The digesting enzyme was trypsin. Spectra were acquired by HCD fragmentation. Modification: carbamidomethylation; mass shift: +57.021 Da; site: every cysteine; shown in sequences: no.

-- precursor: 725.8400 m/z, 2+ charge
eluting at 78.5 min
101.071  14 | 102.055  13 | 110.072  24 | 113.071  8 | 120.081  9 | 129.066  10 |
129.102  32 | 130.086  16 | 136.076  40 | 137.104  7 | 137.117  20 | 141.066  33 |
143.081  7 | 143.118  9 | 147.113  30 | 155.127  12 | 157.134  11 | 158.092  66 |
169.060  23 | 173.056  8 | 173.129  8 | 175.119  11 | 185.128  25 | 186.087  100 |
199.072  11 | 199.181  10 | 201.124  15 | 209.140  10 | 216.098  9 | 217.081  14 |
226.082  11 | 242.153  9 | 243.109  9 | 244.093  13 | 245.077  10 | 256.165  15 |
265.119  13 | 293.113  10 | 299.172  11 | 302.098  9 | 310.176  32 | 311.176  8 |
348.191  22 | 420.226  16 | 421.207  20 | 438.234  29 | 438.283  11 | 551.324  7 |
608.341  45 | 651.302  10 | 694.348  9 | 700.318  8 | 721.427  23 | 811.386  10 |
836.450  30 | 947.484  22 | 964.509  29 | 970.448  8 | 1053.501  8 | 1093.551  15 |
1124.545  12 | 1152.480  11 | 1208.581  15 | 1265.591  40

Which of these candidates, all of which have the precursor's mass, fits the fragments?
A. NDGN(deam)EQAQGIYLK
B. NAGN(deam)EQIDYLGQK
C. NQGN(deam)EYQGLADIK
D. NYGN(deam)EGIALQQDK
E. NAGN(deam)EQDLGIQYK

Best fit: E
Looking at matched b and y ions, we get 2 for A, 9 for B, 3 for C, 1 for D and 13 for E.

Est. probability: 99%
Annotated peaks: 147.113 (y1), 310.176 (y2), 438.234 (y3), 551.324 (y4), 608.341 (y5), 721.427 (y6), 836.450 (y7), 964.509 (y8), 1093.551 (y9), 1208.581 (y10), 1265.591 (y11), 186.087 (b2), 243.109 (b3), 129.102 (y1-H2O), 130.086 (y1-NH3), 420.226 (y3-H2O), 421.207 (y3-NH3), 947.484 (y8-NH3), 169.060 (b2-NH3), 226.082 (b3-NH3), 158.092 (a2), 129.066 (int. AG), 173.056 (int. GN(deam)), 216.098 (int. QD-CO), 217.081 (int. N(deam)E-CO), 244.093 (int. QD), 245.077 (int. N(deam)E), 299.172 (int. GIQ), 302.098 (int. GN(deam)E), 101.071 (immonium Q), 102.055 (immonium E), 136.076 (immonium Y)